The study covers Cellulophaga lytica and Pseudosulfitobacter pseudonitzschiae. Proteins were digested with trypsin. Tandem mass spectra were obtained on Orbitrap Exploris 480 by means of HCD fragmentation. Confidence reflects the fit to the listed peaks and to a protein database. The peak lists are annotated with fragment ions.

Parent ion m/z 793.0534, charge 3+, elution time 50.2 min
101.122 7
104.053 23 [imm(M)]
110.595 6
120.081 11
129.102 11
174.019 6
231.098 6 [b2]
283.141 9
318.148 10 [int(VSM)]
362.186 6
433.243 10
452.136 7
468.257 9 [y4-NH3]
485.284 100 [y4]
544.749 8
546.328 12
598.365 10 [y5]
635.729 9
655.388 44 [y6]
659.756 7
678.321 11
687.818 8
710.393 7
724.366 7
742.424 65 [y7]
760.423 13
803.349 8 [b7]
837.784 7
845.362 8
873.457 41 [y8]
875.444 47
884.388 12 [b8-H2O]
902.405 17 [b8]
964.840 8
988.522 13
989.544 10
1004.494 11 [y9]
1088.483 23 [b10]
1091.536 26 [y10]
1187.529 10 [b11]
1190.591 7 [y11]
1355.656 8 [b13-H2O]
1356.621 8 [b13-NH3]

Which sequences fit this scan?
  ETVTEENVADVVSMMSGIPVNR | near certain, 99%

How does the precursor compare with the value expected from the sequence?
+3.5 ppm, based on a calculated m/z of 793.0506.

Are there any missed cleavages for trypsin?
Count: 0.